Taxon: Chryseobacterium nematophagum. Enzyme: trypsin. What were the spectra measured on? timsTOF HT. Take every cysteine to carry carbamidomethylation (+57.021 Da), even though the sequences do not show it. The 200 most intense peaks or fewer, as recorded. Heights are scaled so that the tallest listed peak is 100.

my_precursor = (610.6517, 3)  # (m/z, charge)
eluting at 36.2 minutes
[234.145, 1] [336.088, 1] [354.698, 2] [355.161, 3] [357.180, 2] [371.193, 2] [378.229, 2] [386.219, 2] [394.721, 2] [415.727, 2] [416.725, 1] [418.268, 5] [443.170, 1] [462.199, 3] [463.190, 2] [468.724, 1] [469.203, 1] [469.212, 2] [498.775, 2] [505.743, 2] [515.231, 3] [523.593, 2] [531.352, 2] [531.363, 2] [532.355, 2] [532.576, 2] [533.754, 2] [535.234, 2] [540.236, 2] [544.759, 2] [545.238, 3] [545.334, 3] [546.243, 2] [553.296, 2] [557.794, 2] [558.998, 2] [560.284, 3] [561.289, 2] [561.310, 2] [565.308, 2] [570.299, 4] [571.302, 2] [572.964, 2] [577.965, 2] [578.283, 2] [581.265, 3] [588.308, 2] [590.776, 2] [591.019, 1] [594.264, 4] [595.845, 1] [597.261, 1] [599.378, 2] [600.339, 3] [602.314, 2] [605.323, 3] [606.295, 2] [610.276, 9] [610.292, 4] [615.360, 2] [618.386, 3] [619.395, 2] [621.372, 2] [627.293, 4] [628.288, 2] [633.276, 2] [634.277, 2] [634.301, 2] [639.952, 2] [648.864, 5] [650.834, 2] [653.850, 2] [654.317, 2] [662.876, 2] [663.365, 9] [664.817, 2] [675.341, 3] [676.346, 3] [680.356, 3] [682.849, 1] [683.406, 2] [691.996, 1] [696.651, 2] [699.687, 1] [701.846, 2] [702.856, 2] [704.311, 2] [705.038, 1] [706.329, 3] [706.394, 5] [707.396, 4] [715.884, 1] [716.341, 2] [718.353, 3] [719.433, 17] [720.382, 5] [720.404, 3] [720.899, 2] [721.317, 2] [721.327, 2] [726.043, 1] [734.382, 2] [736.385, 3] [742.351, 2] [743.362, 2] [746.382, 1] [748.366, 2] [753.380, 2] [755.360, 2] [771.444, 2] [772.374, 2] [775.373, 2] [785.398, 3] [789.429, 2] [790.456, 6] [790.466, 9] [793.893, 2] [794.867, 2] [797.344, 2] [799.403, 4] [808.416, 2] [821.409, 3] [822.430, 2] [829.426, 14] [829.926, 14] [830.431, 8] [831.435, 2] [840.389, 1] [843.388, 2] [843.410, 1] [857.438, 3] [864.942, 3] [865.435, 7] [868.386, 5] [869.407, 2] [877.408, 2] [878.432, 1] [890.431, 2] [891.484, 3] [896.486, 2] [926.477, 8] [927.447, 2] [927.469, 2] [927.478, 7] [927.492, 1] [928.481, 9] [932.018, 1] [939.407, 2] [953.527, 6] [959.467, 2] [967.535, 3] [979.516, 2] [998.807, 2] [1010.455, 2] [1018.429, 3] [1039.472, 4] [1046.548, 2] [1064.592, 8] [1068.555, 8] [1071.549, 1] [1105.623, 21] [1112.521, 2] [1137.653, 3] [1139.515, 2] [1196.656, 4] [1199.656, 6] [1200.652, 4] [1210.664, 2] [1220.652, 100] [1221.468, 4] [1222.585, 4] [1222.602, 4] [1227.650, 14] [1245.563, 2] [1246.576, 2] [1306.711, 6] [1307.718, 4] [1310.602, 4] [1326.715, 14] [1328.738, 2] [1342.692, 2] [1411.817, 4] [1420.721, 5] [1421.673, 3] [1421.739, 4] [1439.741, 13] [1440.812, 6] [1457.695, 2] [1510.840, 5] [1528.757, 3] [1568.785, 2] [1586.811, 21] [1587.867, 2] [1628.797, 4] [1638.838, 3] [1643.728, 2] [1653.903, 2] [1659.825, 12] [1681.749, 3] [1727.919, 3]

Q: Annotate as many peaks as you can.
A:
418.268 y4
531.352 y5
618.386 y6
719.433 y7
790.466 y8
953.527 y9
1068.555 y10
1196.656 y11
1439.741 y13
720.382 y13++
1586.811 y14
829.426 y15++
864.942 y16++
877.408 b8
1306.711 y12-H2O
653.850 y12-H2O++
1568.785 y14-H2O
785.398 y14-NH3++
462.199 int. AFDQ
619.395 y6 M+1
829.926 y15++ M+1
830.431 y15++ M+2
1307.718 y12-H2O M+1

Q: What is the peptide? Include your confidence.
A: TAAFDQKDYATSISLAK
Probability correct: 99%